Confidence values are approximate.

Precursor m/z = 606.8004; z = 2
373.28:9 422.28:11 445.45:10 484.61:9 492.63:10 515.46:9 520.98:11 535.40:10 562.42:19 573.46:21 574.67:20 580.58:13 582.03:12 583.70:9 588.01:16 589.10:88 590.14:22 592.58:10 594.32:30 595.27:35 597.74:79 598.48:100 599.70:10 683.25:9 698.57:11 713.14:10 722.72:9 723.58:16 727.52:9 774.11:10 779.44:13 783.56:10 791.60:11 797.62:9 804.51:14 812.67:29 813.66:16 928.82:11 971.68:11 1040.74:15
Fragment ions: y3 +M[Oxidation]QK at 422.28, y4 +L at 535.40, y5 +Y at 698.57, y6 +N at 812.67, y8 +DI at 1040.74, y8 2+ at 520.98, b5 at 515.46, b7 +YL at 791.60, a4 at 373.28, precursor-H2O 2+ at 597.74, y6 isotope at 813.66
ID: ATDINYLM[Oxidation]QK [very high]
Modifications: oxidation on M8; Chemical formula: C52H85N13O18S; Error: +0.5 ppm; Explained intensity: 27%; Bond coverage: 5 of 9; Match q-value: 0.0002; Order not fixed by the main ion series: A1-T2, D3-I4, M8-K10

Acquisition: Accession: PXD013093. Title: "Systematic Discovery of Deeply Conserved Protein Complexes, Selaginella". The sample was prepared from Selaginella moellendorffii. Experimental condition: run type: fraction series; material: green tissue; extract: native protein extract, size exclusion chromatography; fraction: SEC fraction 03. Cleaved with trypsin. These spectra were measured on Orbitrap Fusion Lumos. Fragments were measured at unit resolution, so match them within 0.5 m/z.